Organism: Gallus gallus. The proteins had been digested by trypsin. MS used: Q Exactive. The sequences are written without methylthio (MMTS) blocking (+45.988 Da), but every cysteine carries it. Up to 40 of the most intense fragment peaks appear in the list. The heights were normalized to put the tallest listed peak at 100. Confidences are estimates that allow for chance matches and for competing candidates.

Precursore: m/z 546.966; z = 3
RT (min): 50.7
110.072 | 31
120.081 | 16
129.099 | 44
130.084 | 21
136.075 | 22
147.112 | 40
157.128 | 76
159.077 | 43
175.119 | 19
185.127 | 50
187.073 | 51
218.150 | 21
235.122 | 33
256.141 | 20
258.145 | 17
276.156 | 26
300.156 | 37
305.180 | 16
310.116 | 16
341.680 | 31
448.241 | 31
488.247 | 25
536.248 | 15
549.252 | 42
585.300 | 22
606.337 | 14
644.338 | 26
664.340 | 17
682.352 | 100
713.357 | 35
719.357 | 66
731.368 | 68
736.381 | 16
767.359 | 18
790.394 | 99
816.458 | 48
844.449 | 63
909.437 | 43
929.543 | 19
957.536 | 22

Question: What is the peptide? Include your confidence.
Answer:
1) RTETVGSILPHTEAK (99%)

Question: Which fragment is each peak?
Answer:
147.112  y1
218.150  y2
448.241  y4
585.300  y5
682.352  y6
341.680  y6^2
488.247  b4
644.338  b6
731.368  b7
844.449  b8
957.536  b9
130.084  y1-NH3
664.340  y6-H2O
713.357  b7-H2O
816.458  a8
929.543  a9
258.145  TVG internal
536.248  PHTEA internal
110.072  imm H

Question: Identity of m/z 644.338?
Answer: m/z 644.338 represents b6, namely the first 6 residues (RTETVG), charge 1+.

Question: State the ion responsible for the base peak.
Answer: Identity of m/z 682.352: y6 - the last 6 residues (PHTEAK), charge 1+.